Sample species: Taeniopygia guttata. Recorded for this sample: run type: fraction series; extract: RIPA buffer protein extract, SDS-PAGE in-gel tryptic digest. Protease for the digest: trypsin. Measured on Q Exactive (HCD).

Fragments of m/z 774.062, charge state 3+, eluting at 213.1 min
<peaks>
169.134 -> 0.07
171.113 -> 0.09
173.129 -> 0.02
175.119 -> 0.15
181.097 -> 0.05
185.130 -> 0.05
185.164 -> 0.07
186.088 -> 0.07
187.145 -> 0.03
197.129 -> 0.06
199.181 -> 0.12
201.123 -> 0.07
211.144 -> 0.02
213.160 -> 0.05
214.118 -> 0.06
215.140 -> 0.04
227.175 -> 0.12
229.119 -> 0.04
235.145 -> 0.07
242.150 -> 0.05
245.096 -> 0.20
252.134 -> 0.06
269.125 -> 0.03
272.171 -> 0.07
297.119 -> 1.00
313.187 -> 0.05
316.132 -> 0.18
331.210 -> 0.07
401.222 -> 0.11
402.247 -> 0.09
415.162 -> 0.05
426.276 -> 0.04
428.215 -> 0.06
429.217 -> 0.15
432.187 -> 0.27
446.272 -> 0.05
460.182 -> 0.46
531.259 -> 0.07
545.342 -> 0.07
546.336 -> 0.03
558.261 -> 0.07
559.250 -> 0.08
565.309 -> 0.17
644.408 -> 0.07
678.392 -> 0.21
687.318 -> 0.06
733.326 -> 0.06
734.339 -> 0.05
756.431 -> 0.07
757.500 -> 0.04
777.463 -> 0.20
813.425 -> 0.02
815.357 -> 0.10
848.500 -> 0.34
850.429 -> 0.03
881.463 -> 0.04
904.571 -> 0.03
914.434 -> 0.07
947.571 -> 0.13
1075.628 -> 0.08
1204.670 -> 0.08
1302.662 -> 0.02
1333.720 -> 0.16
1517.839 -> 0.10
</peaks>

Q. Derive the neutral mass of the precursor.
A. A neutral mass of 2319.164 Da follows from (m/z − 1.00728) × 3.

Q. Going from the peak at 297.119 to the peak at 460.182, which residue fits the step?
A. Peak-to-peak difference 163.063; matches tyrosine (Y), residue mass 163.063.

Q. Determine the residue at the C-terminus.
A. It is arginine (R).

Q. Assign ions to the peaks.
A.
  297.119 b3
  460.182 b4
  848.500 y8
  432.187 a4
  678.392 y6
  245.096 int PM(+15.99)
  777.463 y7
  316.132 int PM(+15.99)A
  565.309 y5
  1333.720 y12
  429.217 int PM(+15.99)AI
  175.119 y1
  947.571 y9
  1517.839 y14
  402.247 y4
  171.113 int VA
  1075.628 y10
  559.250 b5
  1204.670 y11
  185.164 int VI-CO
  558.261 int PM(+15.99)AIE
  331.210 y3
  531.259 a5
  186.088 int GQ
  169.134 int VP-CO
  428.215 int EQVA
  197.129 int VP
  213.160 int VI
  185.130 int AI
  881.463 y16²⁺
  269.125 a3

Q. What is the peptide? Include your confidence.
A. (-17.03)-QGQYVPM(+15.99)AIEEQVAVIYAGVR 99%